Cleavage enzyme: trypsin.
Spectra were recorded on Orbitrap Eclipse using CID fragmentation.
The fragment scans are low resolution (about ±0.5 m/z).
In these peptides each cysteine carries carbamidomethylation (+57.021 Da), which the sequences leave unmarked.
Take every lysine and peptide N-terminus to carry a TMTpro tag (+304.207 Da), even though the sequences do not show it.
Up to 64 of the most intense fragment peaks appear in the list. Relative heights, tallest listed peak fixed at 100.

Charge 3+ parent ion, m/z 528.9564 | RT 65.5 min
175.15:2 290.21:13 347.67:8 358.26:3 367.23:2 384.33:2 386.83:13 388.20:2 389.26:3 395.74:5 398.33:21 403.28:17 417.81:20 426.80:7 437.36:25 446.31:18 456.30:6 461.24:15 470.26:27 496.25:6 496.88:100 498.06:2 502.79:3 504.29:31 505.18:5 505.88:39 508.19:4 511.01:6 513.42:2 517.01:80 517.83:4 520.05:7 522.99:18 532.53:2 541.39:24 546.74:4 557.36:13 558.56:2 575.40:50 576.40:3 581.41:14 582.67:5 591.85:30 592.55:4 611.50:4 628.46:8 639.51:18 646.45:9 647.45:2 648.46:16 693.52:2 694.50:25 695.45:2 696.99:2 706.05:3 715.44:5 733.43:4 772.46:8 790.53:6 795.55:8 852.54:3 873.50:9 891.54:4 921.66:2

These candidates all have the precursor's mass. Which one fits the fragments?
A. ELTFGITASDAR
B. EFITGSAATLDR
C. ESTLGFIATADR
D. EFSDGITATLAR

It's B: EFITGSAATLDR. b and y ions matched in the spectrum: 10 for A, 17 for B, 5 for C and 4 for D.

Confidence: almost certain
Ions assigned: y1 175.15; y2 290.21; y7 2+ 367.23; y8-H2O 2+ 386.83; y8 2+ 395.74; b4 2+ 398.33; y3 403.28; y9-H2O 2+ 437.36; y9 2+ 446.31; b6-H2O 2+ 461.24; b6 2+ 470.26; b7-H2O 2+ 496.88; y10 2+ 502.79; y4 504.29; y4 iso1 505.18; b7 2+ 505.88; prec-H2O 3+ 522.99; b8 2+ 541.39; y5-H2O 557.36; y5-H2O iso1 558.56; y5 575.40; b2 581.41; b9 2+ 591.85; y6-H2O 628.46; b10-H2O 2+ 639.51; y6 646.45; y6 iso1 647.45; b10 2+ 648.46; b3 694.50; b3 iso1 695.45; b11-H2O 2+ 696.99; b11 2+ 706.05; y7-H2O 715.44; y7 733.43; y8-H2O 772.46; y8 790.53; b4 795.55; b5 852.54; y9-H2O 873.50; y9 891.54